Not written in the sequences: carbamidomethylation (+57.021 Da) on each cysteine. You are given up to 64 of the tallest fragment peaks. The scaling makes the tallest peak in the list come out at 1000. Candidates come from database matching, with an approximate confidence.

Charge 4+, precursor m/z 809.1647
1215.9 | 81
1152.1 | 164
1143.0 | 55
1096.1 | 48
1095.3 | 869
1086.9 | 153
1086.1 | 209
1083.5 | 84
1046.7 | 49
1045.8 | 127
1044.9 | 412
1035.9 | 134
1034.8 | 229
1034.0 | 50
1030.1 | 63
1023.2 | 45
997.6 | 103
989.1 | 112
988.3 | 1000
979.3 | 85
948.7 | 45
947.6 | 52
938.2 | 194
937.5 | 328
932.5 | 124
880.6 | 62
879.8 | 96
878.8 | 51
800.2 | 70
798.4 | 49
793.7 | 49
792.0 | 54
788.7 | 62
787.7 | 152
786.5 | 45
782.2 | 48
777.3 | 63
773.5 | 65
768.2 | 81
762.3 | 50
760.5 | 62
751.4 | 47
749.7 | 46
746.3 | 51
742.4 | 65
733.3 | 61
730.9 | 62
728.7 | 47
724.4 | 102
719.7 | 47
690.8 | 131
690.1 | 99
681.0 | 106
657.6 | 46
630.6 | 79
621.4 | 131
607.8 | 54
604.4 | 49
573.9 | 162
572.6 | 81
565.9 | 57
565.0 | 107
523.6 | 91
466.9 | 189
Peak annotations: 572.6 y10²⁺, 879.8 y17²⁺, 937.5 y18²⁺, 988.3 y19²⁺, 1044.9 y20²⁺, 1095.3 y21²⁺, 1215.9 y23²⁺, 733.3 b6, 523.6 b9²⁺, 573.9 b10²⁺, 681.0 b12²⁺, 979.3 y19-H2O²⁺, 1086.1 y21-H2O²⁺, 786.5 b7-H2O, 466.9 b8²⁺ or y8²⁺, 932.5 y8 or b8
Call: M(+15.99)KDTQLAQITLTDDSTGAIANPIHLSTAYK
Confidence in the match: 90%
Modified residues: oxidation on M1 | Elemental formula: C139H229N37O49S | Monoisotopic mass: 3232.6286 Da | Precursor mass error: +0.4 ppm | Share of listed intensity explained: 51% | Cleavages seen: 8 of 29 | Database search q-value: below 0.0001 | Source protein: homocysteine desulfhydrase (NWMN_0351, A0A0H3KEB2) | Organism: Staphylococcus aureus | Precursor neutral mass: 3232.630 Da | Order not fixed by the main ion series: M1-L6, Q8-I9, D14-A20, N21-K30

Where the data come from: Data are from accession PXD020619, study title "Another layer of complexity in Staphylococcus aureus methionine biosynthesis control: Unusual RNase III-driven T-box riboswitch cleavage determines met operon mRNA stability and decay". The sample derives from Staphylococcus aureus subsp. aureus str. Newman. Sample details: strain: Newman; material: cells; medium: chemically defined medium without methionine; treatment: methionine addition after methionine deprivation; dose: 10 mM methionine; time: 60 min after methionine addition; method: Orbitrap Elite, label-free. Cleavage enzyme: trypsin. Fragmentation technique: CID. MS2 resolution: low (0.5 m/z tolerance).